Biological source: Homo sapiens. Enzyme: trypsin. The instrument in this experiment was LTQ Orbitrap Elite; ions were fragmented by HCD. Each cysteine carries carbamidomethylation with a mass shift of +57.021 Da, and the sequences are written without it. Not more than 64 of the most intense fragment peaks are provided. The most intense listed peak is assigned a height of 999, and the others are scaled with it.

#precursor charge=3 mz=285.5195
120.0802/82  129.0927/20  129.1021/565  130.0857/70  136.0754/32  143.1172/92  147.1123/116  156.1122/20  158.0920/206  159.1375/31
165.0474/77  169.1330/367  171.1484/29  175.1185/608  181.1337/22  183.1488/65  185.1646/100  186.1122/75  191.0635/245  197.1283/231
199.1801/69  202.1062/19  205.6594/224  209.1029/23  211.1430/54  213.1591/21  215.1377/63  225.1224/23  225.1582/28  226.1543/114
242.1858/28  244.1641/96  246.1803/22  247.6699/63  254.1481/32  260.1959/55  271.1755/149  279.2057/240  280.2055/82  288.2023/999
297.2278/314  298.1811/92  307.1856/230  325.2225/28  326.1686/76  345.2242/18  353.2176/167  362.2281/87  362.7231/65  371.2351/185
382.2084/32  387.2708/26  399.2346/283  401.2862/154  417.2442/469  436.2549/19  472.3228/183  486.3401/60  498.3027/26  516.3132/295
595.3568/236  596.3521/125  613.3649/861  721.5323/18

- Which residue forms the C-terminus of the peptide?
  That is arginine (R).

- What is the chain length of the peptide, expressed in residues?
  Length: 7 residues.

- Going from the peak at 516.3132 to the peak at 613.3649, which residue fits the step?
  The two peaks differ by 97.0517; this matches proline (P), residue mass 97.0528.

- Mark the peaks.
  {"175.12": "y1 +R", "288.20": "y2 +L", "417.24": "y3 +E", "516.31": "y4 +V", "613.36": "y5 +P", "307.19": "y5^2", "371.24": "y6^2 +K", "242.19": "b2 +LK", "158.09": "y1-NH3", "271.18": "y2-NH3", "399.23": "y3-H2O", "498.30": "y4-H2O", "595.36": "y5-H2O", "298.18": "y5-H2O^2", "362.23": "y6-H2O^2", "362.72": "y6-NH3^2", "225.16": "b2-NH3", "211.14": "b4-NH3^2", "169.13": "internal-PV-CO", "197.13": "internal-PV", "226.15": "internal-KP", "325.22": "internal-KPV", "326.17": "internal-PVE"}

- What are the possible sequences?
  LKPVELR - very high, 99%

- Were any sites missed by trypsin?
  Count: 0.

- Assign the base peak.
  Assignment for m/z 288.2023: y2, i.e. the last 2 residues (LR), charge 1+.